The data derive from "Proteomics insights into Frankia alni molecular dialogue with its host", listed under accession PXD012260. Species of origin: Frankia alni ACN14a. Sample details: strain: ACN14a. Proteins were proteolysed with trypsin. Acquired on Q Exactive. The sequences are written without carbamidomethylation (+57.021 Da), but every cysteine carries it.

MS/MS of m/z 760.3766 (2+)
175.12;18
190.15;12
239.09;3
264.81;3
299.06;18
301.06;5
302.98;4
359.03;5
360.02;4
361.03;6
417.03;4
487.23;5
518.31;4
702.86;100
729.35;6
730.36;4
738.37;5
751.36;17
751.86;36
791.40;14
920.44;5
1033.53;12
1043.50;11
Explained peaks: y1 175.12 | y8 791.40 | y9 920.44 | y10 1033.53 | y13++ 702.86 | b4 487.23 | b6 729.35 | b10 1043.50 | precursor-H2O++ 751.36 | precursor-NH3++ 751.86
Proposed peptide: DSQRLESGAVTNSR, probable, 90%
Modified residues: none
Formula: C59H102N22O25
Calculated mass: 1518.7386 Da
Precursor error: +0.0 ppm
Share of listed intensity explained: 74%
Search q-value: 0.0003
Stretches of unproven order: S2-R4, S7-V10, T11-S13